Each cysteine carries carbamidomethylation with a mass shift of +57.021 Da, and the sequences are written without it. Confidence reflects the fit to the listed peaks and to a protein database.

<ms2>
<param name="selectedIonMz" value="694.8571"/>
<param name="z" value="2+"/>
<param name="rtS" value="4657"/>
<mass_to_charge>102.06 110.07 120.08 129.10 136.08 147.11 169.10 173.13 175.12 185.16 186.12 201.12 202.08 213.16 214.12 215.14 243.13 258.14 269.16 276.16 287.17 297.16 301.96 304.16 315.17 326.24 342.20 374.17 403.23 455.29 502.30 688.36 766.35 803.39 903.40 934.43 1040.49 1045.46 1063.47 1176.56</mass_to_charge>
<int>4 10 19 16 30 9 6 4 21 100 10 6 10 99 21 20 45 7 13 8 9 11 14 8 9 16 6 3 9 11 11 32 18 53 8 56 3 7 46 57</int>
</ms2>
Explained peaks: y1 +R (175.12); y2 +E (304.16); y3 +V (403.23); y4 +V (502.30); y6 +GE (688.36); y7 +N(+0.98) (803.39); y8 +M (934.43); y9 +E (1063.47); y10 +L (1176.56); b2 +LV (213.16); b3 +L (326.24); b4 +E (455.29); y9-H2O (1045.46); a2 (185.16); internal LE-CO (215.14); internal LE (243.13); internal VLE (342.20); internal LEM (374.17); imm(E) (102.06)
ID: LVLEMN(+0.98)GEVVER, confident, 99%
Modifications: deamidation on N6
Monoisotopic mass: 1387.7017 Da
Precursor mass error: -1.5 ppm
Intensity explained: 71%
Bonds covered: 9 of 11
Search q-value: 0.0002
Measured neutral mass: 1387.700 Da
Residues the ladder does not order: L1-V2, G7-E8

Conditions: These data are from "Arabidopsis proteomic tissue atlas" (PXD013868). Source species: Arabidopsis thaliana. Conditions of this sample: strain: Columbia-0; genotype: wild type. Proteins were cut into peptides with trypsin. Mass spectrometer Q Exactive HF, fragmentation HCD.